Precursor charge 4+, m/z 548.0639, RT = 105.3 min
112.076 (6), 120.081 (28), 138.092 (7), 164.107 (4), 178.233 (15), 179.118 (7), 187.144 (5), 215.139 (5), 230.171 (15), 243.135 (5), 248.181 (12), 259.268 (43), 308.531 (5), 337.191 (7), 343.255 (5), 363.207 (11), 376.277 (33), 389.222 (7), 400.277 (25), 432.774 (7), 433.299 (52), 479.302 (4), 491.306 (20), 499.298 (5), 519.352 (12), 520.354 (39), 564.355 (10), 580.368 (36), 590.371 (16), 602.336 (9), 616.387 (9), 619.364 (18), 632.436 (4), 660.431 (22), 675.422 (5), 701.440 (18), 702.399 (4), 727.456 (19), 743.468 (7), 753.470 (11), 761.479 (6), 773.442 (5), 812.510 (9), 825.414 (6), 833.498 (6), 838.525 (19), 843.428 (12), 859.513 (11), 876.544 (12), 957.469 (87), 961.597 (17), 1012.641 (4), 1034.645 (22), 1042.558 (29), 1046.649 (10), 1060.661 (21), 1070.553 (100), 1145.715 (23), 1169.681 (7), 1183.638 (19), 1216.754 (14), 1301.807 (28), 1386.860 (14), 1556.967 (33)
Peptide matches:
1) [TMT6plex]-HELSM[Oxidation]NLLLEALFGK[TMT6plex] [99%]
Mods: a TMT 6/10/11-plex tag on the N-terminus, oxidation on M5 and a TMT 6/10/11-plex tag on K15
Formula: C94[13C]8H167N21[15N]2O27S
Explained intensity: 39%
Backbone bonds with an ion: 7 of 14
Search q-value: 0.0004
Source protein: Uncharacterized zinc protease YmfH (ymfH, O31766)
Protein positions: 279-293
Precursor neutral mass: 2188.226 Da
Residues whose order the peaks leave open: H1-M5, L9-L12
Matched peaks:
ion	m/z
y1	376.277
y2	433.299
y3	580.368
b5	843.428
b6	957.469
b7	1070.553
b8	1183.638
b5-H2O	825.414
a7	1042.558
internal-ALFG	389.222
immonium F	120.081
tag ion	230.171

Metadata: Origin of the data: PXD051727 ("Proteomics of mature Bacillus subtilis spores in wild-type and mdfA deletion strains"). In terms of species, the sample is from Bacillus subtilis PY79. Conditions of this sample: strain: PY79; material: mature spores; extract: high pH reversed-phase peptide fraction; fraction: 7. Digest: trypsin. For these measurements the instrument was Orbitrap Fusion.